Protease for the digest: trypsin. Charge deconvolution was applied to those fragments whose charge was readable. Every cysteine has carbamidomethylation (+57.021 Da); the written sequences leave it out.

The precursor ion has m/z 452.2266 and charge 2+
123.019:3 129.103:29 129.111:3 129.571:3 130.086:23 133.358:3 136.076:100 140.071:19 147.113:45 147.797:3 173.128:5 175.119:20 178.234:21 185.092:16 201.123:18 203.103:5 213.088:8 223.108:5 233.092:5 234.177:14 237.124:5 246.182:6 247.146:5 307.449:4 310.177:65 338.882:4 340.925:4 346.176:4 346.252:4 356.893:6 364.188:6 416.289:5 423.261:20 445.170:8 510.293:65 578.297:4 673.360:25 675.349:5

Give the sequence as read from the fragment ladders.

The precursor at m/z 452.2266 with charge 2+ has a neutral mass of 902.439 Da.

The y ions, taken from the C-terminus, build up from water plus a proton (19.018):
y1 147.113: +128.095 = K
y2 310.177: +163.064 = Y
y3 423.261: +113.084 = L/I
y4 510.293: +87.032 = S
y5 673.360: +163.067 = Y
MH+ exceeds the last y ion by 230.09, corresponding to a gap that may be E + T (this step gives no order)

What the steps support is (230.09 Da)YSLYK; they leave the rest open. L stands for leucine or isoleucine, which have the same mass.

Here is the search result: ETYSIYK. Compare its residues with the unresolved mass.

230.09: ET, 230.090 by calculation
Total: 902.439 Da calculated, 902.439 Da from the precursor.

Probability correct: 95%
Peak labels: 136.076: imm(Y) | 510.293: y4 | 310.177: y2 | 147.113: y1 | 129.103: y1-H2O | 673.360: y5 | 130.086: y1-NH3 | 423.261: y3 | 201.123: internal SI | 213.088: b2-H2O | 364.188: internal YSI | 173.128: internal SI-CO | 203.103: a2 | 346.176: internal YSI-H2O